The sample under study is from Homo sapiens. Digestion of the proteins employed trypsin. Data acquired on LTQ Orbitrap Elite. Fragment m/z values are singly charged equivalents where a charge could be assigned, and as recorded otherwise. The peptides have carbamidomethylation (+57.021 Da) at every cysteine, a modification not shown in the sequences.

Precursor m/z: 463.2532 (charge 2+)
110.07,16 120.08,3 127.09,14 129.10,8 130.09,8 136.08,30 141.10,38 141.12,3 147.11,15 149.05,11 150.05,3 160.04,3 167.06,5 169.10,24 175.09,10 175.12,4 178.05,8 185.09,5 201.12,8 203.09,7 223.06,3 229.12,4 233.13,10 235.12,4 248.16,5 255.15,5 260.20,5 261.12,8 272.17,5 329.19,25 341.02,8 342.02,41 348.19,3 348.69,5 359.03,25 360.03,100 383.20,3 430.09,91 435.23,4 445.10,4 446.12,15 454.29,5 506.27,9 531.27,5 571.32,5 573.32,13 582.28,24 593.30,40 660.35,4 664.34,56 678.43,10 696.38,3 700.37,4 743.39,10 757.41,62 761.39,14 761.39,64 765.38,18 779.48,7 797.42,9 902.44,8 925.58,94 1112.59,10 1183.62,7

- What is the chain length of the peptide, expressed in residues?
  The peptide is 9 residues long.

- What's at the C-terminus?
  That is lysine (K).

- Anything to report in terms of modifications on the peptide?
  No, none.

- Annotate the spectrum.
  147.11 = y_1 +K, 260.20 = y_2 +I, 573.32 = y_5 +PES, 660.35 = y_6 +S, 757.41 = y_7 +P, 169.10 = b_2 +PA, 129.10 = y_1-H2O, 130.09 = y_1-NH3, 761.39 = b_8-H2O, 141.10 = a_2

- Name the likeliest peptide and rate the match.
  PAPSPESIK 99%

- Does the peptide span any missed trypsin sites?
  Zero.

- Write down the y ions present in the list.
  y1, y2, y5, y6 and y7.

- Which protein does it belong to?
  ATP-dependent RNA helicase DDX54 (DDX54, Q8TDD1), residues 524 to 532.